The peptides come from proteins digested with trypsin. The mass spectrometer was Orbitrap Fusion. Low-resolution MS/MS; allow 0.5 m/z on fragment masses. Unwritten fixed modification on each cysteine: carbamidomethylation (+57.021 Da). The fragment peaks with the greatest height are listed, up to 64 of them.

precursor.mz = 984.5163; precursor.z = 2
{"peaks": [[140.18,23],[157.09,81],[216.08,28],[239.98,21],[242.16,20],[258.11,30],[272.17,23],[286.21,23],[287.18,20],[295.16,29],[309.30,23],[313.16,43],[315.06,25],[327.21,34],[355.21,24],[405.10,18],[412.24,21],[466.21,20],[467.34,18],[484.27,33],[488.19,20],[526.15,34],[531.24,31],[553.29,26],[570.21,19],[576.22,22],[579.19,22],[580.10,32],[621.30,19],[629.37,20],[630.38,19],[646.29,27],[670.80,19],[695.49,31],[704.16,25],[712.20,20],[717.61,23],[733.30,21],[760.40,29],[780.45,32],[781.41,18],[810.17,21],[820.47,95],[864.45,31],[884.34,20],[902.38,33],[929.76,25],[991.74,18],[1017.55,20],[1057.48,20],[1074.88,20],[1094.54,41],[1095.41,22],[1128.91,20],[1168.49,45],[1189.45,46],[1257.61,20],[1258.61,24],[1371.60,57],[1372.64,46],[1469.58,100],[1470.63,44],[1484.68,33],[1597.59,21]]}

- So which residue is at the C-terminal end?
  Arginine, written R.

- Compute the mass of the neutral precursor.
  1967.018 Da, where the mass equals 2 times (m/z − 1.00728).

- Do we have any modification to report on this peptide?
  The answer is no.

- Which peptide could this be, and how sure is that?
  KELIINYTEMSPFVQR [0.99]

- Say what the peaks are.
  157.09	y1-H2O
1371.60	y11
1372.64	y11 isotope
1094.54	y9
484.27	b4
1484.68	y12
864.45	y7
531.24	y4-H2O
258.11	b2
646.29	y5
286.21	y2-NH3
1095.41	y9 isotope
239.98	b2-H2O
733.30	y6
488.19	y8-H2O++ or b8++
466.21	b4-H2O
629.37	y10++ or y5-NH3
1257.61	y10

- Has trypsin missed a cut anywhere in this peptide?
  Number missed: 1, directly after K1.